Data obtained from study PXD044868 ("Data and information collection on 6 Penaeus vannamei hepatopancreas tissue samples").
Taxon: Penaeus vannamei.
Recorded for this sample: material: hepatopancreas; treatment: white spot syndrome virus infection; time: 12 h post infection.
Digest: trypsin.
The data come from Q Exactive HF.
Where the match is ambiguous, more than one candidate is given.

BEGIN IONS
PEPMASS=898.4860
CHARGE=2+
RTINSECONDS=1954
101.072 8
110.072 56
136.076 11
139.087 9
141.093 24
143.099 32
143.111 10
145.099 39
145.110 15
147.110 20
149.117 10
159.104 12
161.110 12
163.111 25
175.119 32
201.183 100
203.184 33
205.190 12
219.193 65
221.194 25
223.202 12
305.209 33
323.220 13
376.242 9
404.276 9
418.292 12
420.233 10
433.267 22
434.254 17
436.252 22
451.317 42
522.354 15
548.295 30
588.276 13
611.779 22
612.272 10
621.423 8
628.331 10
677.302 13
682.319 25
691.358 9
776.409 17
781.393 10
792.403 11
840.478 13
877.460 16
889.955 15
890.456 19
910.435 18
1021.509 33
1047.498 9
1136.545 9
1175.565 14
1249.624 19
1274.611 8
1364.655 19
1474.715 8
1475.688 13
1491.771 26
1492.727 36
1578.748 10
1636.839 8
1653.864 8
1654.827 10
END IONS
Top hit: (itraq8)-MMDVEHQVAK(itraq8)
Confidence: almost certain, 99%
Mods: an iTRAQ 8-plex tag on the N-terminus and an iTRAQ 8-plex tag on K10 | Calculated monoisotopic mass: 1794.9582 Da | Intensity explained: 21% | Protein: T-complex protein 1 subunit epsilon (C7M84_020923, A0A3R7P4W6) | Position in protein: 80-89 | Taxon: Penaeus vannamei | Neutral mass: 1794.957 Da
Interpreted peaks: Imm-Q (101.072), Imm-H (110.072), intact tag (305.209), b1 (436.252), y1 (451.317), y2 (522.354), b7++ (588.276), y3 (621.423), b3 (682.319), b4 (781.393), b5 (910.435), b6 (1047.498), b8 (1274.611)